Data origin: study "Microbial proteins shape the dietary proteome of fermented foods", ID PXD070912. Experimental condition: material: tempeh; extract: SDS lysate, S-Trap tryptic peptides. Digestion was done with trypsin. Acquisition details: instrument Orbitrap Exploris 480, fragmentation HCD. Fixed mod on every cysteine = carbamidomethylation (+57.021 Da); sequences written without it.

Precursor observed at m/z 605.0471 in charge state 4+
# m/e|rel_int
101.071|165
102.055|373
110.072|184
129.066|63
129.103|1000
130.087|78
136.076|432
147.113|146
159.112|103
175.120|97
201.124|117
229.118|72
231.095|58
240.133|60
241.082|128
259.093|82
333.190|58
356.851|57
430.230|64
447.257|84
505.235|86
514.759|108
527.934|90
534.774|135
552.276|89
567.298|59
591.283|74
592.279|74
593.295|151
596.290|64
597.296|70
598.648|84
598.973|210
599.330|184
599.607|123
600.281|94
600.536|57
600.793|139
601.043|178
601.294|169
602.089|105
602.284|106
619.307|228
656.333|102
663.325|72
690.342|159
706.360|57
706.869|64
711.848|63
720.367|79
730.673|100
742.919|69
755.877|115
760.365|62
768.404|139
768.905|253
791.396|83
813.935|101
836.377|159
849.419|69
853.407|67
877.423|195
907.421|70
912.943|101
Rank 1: KVSDYAGDAAQKSKDYAGDTAQK
Probability: 99%
Elemental formula: C102H161N29O39
Calculated monoisotopic mass: 2416.1506 Da
Precursor mass error: +3.6 ppm
Matched intensity: 55%
Backbone bonds with an ion: 14 of 22
Precursor neutral mass: 2416.159 Da
Stretches of unproven order: K1-V2, S3-D4, G7-D8, S13-D15, G18-D19, T20-Q22
Ion assignments: Q immonium 101.07, y1-H2O 129.10, y1-NH3 130.09, Y immonium 136.08, y1 147.11, b4 430.23, y4 447.26, y15^3 527.93, y11^2 592.28, b5 593.30, parent-H2O^4 600.54, parent-NH3^4 600.79, parent-NH3^4+i 601.04, y6-H2O 601.29, y6-NH3 602.28, y6 619.31, y12^2 656.33, y19^3 663.33, y7 690.34, y13-NH3^2 711.85, y13^2 720.37, y21^3 730.67, y14^2 755.88, y15^2 791.40, b8 836.38, y8 853.41, y17^2 877.42, b9 907.42, y18^2 912.94